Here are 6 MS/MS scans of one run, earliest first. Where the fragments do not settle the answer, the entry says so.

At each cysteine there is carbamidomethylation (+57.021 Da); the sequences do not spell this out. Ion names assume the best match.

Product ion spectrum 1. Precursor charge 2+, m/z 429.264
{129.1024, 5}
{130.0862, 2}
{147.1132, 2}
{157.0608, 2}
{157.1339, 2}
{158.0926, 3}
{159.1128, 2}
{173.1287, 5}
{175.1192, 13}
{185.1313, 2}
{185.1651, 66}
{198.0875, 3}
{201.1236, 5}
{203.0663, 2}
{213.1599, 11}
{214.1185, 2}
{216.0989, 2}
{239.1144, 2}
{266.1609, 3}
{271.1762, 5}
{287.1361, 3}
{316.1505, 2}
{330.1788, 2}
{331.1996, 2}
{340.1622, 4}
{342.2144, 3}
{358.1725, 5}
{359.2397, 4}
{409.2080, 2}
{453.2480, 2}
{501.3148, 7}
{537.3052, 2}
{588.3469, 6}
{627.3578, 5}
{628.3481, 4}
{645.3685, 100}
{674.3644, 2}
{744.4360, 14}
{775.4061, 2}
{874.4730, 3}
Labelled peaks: 175.1192 is y1 | 359.2397 is y3 | 501.3148 is y5 | 588.3469 is y6 | 645.3685 is y7 | 744.4360 is y8 | 213.1599 is b2 | 158.0926 is y1-NH3 | 271.1762 is y2-NH3 | 342.2144 is y3-NH3 | 627.3578 is y7-H2O | 628.3481 is y7-NH3 | 185.1651 is a2 | 198.0875 is internal GSA-H2O | 214.1185 is internal AAA | 216.0989 is internal GSA | 287.1361 is internal GSAA
Match: LVGSAAAIR (firm)
Modified residues: none
Matched intensity: 81%
Probable second peptide in the scan: VSDIVTHKFDK, 3+, precursor 430.23. Ions: 147.1132 is y1 | 409.2080 is y3 | 537.3052 is y4 | 674.3644 is y5 | 775.4061 is y6 | 874.4730 is y7

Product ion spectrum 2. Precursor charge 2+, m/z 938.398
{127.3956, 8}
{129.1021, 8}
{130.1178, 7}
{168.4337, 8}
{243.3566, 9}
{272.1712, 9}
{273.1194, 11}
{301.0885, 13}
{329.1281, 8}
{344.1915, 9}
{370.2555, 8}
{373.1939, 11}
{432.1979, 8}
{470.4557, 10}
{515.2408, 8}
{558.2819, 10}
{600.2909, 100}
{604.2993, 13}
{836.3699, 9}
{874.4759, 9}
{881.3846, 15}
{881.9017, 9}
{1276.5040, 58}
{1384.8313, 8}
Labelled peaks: 272.1712 is y2 | 432.1979 is y3 | 600.2909 is y5 | 1276.5040 is b10 | 329.1281 is internal PAC
Match: DNEVCNICRDPACPR (tentative)

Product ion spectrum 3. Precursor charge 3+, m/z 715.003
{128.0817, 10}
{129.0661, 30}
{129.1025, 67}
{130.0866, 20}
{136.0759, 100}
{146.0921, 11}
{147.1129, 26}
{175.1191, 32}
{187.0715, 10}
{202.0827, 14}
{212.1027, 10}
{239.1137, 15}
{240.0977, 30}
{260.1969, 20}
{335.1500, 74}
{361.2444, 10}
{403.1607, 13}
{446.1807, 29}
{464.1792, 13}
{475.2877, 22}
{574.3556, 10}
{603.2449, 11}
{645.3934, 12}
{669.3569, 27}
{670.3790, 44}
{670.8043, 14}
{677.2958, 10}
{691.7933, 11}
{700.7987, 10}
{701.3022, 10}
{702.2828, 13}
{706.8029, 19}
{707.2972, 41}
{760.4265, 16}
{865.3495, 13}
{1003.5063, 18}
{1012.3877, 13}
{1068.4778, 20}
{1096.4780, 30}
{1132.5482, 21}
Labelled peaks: 147.1129 is y1 | 260.1969 is y2 | 361.2444 is y3 | 475.2877 is y4 | 574.3556 is y5 | 645.3934 is y6 | 760.4265 is y7 | 1003.5063 is y9 | 1132.5482 is y10 | 129.1025 is y1-H2O | 130.0866 is y1-NH3 | 239.1137 is b2-H2O | 240.0977 is b2-NH3 | 403.1607 is b3-NH3 | 702.2828 is b6-H2O | 865.3495 is b7-H2O | 464.1792 is internal YGEN | 136.0759 is immonium Y
Match: QQYGENYKENEDAVNTIK (firm)
Modified residues: none
Matched intensity: 48%

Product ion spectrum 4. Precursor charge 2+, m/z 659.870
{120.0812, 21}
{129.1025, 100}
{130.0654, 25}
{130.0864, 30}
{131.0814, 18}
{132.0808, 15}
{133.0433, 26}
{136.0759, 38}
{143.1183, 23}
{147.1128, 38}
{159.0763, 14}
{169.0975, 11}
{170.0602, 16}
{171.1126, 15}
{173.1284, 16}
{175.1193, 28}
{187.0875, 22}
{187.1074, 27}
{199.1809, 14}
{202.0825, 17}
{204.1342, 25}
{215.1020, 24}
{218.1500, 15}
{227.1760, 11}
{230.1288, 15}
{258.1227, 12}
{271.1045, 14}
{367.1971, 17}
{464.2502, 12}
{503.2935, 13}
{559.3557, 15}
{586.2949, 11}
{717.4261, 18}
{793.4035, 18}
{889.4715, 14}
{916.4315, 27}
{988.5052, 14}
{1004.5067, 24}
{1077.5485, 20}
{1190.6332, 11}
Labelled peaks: 147.1128 is y1 | 204.1342 is y2 | 367.1971 is y3 | 793.4035 is y7 | 1077.5485 is y10 | 1190.6332 is y11 | 129.1025 is y1-H2O | 130.0864 is y1-NH3 | 187.1074 is y2-NH3 | 136.0759 is immonium Y
Match: KLGLNPTIDYGK (firm)
Modified residues: none
Matched intensity: 38%

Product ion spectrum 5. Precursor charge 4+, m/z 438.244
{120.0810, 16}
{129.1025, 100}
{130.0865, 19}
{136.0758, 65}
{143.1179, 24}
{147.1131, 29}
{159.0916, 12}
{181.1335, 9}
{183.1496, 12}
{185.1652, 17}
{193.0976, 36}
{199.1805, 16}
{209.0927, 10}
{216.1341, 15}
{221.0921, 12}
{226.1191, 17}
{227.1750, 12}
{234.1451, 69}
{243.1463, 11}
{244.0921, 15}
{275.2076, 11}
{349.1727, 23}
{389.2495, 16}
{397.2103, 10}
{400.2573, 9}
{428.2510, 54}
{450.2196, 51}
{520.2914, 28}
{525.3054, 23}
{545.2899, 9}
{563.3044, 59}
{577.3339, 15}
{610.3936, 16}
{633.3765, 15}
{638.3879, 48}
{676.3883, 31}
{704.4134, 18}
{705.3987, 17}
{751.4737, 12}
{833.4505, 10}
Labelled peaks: 147.1131 is y1 | 275.2076 is y2 | 389.2495 is y3 | 520.2914 is y4 | 633.3765 is y5 | 704.4134 is y6 | 833.4505 is y7 | 129.1025 is y1-H2O | 130.0865 is y1-NH3 | 185.1652 is a2 | 136.0758 is immonium Y
Match: VLKDQIGYEALMNKK (firm)
Modified residues: none
Matched intensity: 33%

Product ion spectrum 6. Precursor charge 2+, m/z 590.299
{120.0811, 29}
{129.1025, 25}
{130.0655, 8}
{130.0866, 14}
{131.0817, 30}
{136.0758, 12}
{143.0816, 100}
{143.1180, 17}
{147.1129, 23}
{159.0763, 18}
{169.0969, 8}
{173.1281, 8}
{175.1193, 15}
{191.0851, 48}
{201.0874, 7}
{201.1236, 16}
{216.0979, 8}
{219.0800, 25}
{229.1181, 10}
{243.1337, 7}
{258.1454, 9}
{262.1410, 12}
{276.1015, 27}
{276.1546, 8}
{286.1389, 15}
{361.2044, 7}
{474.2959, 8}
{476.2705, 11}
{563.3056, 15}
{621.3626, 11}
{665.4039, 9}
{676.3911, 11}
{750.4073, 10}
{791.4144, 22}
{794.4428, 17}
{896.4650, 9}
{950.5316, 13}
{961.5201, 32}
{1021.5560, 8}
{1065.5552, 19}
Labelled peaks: 147.1129 is y1 | 276.1546 is y2 | 476.2705 is y4 | 563.3056 is y5 | 676.3911 is y6 | 791.4144 is y7 | 961.5201 is y9 | 219.0800 is b2 | 276.1015 is b3 | 129.1025 is y1-H2O | 130.0866 is y1-NH3 | 258.1454 is y2-H2O | 191.0851 is a2 | 286.1389 is internal GID
Match: SMGIDISSLEK (firm)
Modified residues: none
Matched intensity: 41%

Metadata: Cell pellets lysed by bead beating in TEAB/NaDOC/B-PER, TCA precipitation, reduction, alkylation, trypsin digestion, HLB SPE; nanoLC C18 (EASY-nLC 1200) with Q Exactive Plus Orbitrap, DDA top 10, label-free quantification. The sample: organism: Clostridium kluyveri-dominated enrichment culture; material: cell pellet; medium: mineral medium. Proteolysis was carried out with trypsin. The data were collected using HCD fragmentation.